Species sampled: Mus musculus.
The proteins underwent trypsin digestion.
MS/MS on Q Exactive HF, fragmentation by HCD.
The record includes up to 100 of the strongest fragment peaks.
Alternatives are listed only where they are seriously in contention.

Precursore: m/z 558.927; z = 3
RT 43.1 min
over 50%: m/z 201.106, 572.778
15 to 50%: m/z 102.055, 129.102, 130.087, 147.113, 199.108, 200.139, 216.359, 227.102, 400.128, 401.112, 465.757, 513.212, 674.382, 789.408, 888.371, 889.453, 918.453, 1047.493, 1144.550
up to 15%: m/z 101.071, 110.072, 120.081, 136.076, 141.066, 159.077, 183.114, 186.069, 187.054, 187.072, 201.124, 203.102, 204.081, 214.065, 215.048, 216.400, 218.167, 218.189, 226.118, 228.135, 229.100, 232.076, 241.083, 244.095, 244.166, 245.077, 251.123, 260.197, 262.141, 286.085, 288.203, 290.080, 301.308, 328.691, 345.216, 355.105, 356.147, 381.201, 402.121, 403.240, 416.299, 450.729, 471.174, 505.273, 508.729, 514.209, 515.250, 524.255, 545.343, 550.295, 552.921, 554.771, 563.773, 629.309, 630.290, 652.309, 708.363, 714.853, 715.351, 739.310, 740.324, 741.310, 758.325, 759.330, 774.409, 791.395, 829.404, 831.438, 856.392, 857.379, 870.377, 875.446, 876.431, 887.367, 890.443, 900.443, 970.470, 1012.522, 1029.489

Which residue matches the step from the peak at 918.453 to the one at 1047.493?
The residue mass of glutamate (E) is 129.043, which matches the gap of 129.040.

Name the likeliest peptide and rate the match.
QCADLPEEDEELRK
Match confidence: 0.99
Next best: none in contention

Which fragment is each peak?
147.113	y1+
416.299	y3+
545.343	y4+
674.382	y5+
789.408	y6+
918.453	y7+
1047.493	y8+
524.255	y8++
1144.550	y9+
572.778	y9++
232.076	b2+
129.102	y1-H2O+
130.087	y1-NH3+
200.139	y3-NH3++
328.691	y5-H2O++
900.443	y7-H2O+
450.729	y7-H2O++
1029.489	y8-H2O+
515.250	y8-H2O++
563.773	y9-H2O++
214.065	b2-H2O+
215.048	b2-NH3+
286.085	b3-NH3+
400.128	b4-H2O+
401.112	b4-NH3+
513.212	b5-H2O+
739.310	b7-H2O+
101.071	a1+
204.081	a2+
552.921	precursor-H2O+++
159.077	internal-AD-CO
187.072	internal-AD
199.108	internal-PE-CO
227.102	internal-PE
245.077	internal-ED
290.080	internal-CAD
356.147	internal-PEE
471.174	internal-PEED
102.055	imm(E)

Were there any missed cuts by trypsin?
Total missed: 1 (after R13).

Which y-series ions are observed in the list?
y1, y3, y4, y5, y6, y7, y8 and y9.